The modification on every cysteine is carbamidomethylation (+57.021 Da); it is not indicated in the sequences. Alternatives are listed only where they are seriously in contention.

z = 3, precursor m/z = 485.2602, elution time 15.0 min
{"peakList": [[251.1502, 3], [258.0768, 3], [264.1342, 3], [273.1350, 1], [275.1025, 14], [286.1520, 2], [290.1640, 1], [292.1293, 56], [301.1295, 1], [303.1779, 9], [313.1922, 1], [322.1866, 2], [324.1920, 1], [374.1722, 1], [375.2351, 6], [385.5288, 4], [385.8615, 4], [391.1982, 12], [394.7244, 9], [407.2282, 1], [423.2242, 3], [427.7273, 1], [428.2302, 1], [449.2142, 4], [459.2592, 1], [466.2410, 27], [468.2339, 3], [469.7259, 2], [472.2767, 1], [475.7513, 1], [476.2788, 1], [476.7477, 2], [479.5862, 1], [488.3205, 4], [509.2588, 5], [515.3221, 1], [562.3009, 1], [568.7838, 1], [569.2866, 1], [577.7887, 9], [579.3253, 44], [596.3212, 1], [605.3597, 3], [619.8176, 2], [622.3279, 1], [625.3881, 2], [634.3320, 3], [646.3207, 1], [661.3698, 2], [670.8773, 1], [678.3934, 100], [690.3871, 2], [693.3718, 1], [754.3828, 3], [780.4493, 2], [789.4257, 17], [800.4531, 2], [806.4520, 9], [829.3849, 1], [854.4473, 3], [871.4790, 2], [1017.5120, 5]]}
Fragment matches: 375.2351 (y(3) +TVR), 488.3205 (y(4) +I), 313.1922 (y(5)++ +H), 854.4473 (y(7) +ND), 427.7273 (y(7)++), 1017.5120 (y(8) +Y), 509.2588 (y(8)++), 577.7887 (y(9)++ +H), 385.5288 (y(9)+++), 634.3320 (y(10)++ +I), 423.2242 (y(10)+++), 829.3849 (b(7)), 568.7838 (y(9)-H2O++), 479.5862 (prec-NH3+++), 385.8615 (y(9)+++ isotope), 569.2866 (y(9)-H2O++ isotope)
Best match: SVIHYNDHITVR (prob. 90%)
Elemental formula: C64H100N20O19 | Error: +7.8 ppm | Matched intensity: 13% | From protein: Restriction/modification enzyme (MXAN_1808, Q1DBB9) | Protein positions: 1552-1563 | Taxon: Myxococcus xanthus | Stretches of unproven order: S1-V2, N6-D7, T10-R12
Probably mixed in: YQVIYGAR/2 at m/z 485.26, with 292.1293 (b(2)), 303.1779 (y(3)), 391.1982 (b(3)), 466.2410 (y(4)), 579.3253 (y(5)), 678.3934 (y(6)), 806.4520 (y(7))

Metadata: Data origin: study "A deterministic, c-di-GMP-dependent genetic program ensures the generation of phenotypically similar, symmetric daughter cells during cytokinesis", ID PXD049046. Sample species: Myxococcus xanthus. Sample details: material: cells; treatment: biotin 100 µM and cephalexin 35 µg/ml; time: 4 h; medium: 1% CTT liquid medium; extract: streptavidin enrichment of biotinylated proteins, on-bead tryptic digest. Proteins were digested with trypsin. Spectra were recorded on Orbitrap Exploris 480 using HCD fragmentation.